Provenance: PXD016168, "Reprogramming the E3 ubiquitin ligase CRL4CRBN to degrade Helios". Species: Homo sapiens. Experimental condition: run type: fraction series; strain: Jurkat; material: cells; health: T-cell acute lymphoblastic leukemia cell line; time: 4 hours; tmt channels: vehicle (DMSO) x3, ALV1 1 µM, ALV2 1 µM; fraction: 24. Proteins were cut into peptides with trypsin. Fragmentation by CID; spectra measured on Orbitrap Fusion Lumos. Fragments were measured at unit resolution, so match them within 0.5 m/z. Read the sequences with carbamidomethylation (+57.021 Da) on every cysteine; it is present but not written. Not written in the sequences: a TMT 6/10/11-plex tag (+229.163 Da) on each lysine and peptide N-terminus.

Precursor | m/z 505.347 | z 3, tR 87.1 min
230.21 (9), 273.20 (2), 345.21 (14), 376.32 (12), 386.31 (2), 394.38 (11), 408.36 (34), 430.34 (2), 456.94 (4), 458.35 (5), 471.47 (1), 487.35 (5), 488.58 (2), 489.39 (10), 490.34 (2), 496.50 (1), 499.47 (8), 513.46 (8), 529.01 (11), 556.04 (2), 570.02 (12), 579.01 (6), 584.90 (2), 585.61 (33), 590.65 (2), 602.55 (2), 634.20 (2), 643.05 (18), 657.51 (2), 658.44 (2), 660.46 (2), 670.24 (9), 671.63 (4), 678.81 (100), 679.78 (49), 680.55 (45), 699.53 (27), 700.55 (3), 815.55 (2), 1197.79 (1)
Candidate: DIKPIIK
Conf.: fairly high
Other candidates: DIKPLLK [very low]
The sequence fits with Ile and with Leu.
Modifications: only the fixed ones
Molecular formula: C63[13C]12H131N12[15N]3O16
Bond coverage: 6 of 6
Order not fixed by the main ion series: none
Explained peaks, taking the likeliest candidate: 408.36 = b3++ | 585.61 = y6++ | 699.53 = y4 | 345.21 = b1 | 570.02 = b6++ | 376.32 = y1 | 529.01 = y5++ | 489.39 = y2 | 513.46 = b5++ | 499.47 = p-H2O+++ | 458.35 = b2 | 456.94 = b4++ | 700.55 = y4 M+1 | 490.34 = y2 M+1 | 602.55 = y3 | 815.55 = b3 | 430.34 = a2